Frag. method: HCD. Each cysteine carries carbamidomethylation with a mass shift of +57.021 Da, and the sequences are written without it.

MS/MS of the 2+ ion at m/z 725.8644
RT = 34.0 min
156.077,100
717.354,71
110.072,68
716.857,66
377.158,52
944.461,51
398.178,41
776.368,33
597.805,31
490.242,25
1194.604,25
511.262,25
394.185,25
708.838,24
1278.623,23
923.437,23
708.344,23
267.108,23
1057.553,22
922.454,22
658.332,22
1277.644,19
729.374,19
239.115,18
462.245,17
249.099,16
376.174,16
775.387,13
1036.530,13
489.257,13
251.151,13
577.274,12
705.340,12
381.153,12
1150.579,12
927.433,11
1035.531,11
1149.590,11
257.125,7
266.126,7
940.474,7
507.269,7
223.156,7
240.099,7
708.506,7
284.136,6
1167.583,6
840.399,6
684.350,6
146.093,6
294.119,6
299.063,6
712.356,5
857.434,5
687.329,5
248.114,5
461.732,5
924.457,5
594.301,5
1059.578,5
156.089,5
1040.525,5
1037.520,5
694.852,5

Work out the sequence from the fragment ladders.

The precursor's neutral mass is 1449.714 Da, given m/z 725.8644 and charge 2+.

Series: y; read from: C-terminus; start: water plus a proton (19.018):
y1 156.077: +137.059 = H
y2 284.136: +128.059 = Q
y3 398.178: +114.042 = N
y4 511.262: +113.084 = L/I
y5 658.332: +147.070 = F
y6 729.374: +71.042 = A
y7 857.434: +128.060 = Q
y8 944.461: +87.027 = S
y9 1057.553: +113.092 = L/I
y10 1194.604: +137.051 = H
From the final y ion to the whole peptide (MH+): 256.12 = possibly Q + Q

Stepping through the b ions from the N-terminus, beginning from a proton (1.007):
b2 257.125: +256.118 = possibly Q + Q
b3 394.185: +137.060 = H
b4 507.269: +113.084 = L/I
b5 594.301: +87.032 = S
b? 940.474: +346.173 = an unread stretch
b? 1167.583: +227.109 = maybe L/I + N, or Q + V; order not shown
Beyond the last b ion, up to the whole peptide (MH+, less water): 265.13 = maybe H + Q; order not shown

Sequence with mass gaps: [256.118]HLSQAFLNQH. L is written for L/I.

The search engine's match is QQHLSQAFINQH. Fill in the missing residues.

256.118 = QQ (calculated 256.117)
Whole peptide: calculated 1449.711 Da, measured 1449.714.

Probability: 99%
Fragment ions: y1 156.077, p-NH3^2+ 717.354, imm. H 110.072, p-H2O^2+ 716.857, b3-NH3 377.158, y8 944.461, y3 398.178, b7-NH3 776.368, y10^2+ 597.805, b4-NH3 490.242, y10 1194.604, y4 511.262, b3 394.185, b11-NH3 1278.623, b8-NH3 923.437, y2-NH3 267.108, y9 1057.553, b8-H2O 922.454, y5 658.332, b11-H2O 1277.644, y6 729.374, b2-H2O 239.115, b3-H2O 376.174, b7-H2O 775.387, b9-NH3 1036.530, b4-H2O 489.257, int(HL) 251.151, b5-NH3 577.274, y3-NH3 381.153, y8-NH3 927.433, b9-H2O 1035.531, b10-H2O 1149.590, b2 257.125, y2-H2O 266.126, b8 940.474, b4 507.269, int(HL-CO) 223.156, b2-NH3 240.099, y2 284.136, b10 1167.583, y7-NH3 840.399, y7 857.434, b8-H2O^2+ 461.732, b5 594.301, y9-NH3 1040.525